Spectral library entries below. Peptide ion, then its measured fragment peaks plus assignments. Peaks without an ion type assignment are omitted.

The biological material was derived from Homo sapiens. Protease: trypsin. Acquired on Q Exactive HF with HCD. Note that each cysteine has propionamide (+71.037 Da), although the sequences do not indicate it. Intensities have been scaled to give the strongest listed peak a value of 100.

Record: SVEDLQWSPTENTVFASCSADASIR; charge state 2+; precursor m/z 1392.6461
{242.15, 5} LQ internal, {245.08, 3} ED internal, {288.20, 3} y2, {315.15, 3} QW internal, {316.15, 3} b3, {357.18, 4} DLQ internal, {375.24, 6} y3, {402.18, 3} QWS internal
{413.17, 6} b4-H2O, {431.18, 14} b4, {446.27, 23} y4, {486.22, 5} EDLQ internal, {516.27, 6} a5, {526.25, 10} b5-H2O, {544.26, 12} b5, {561.30, 8} y5
{632.34, 4} y6, {654.31, 7} b6-H2O, {672.32, 11} b6, {719.37, 10} y7, {840.39, 6} b7-H2O, {858.40, 14} b7, {893.41, 12} y8, {920.43, 3} y17^2
{927.42, 6} b8-H2O, {945.43, 13} b8, {980.45, 28} y9, {1051.49, 25} y10, {1112.52, 3} y20-NH3^2, {1198.55, 45} y11, {1297.62, 12} y12, {1384.14, 3} prec-NH3^2
{1398.67, 11} y13, {1512.72, 16} y14, {1641.76, 7} y15, {1742.81, 5} y16, {1821.87, 7} y17-H2O, {1822.84, 10} y17-NH3, {1839.87, 100} y17, {1908.89, 5} y18-H2O
{1909.87, 7} y18-NH3, {1926.90, 67} y18, {2112.99, 30} y19
Confidence in the match: 99%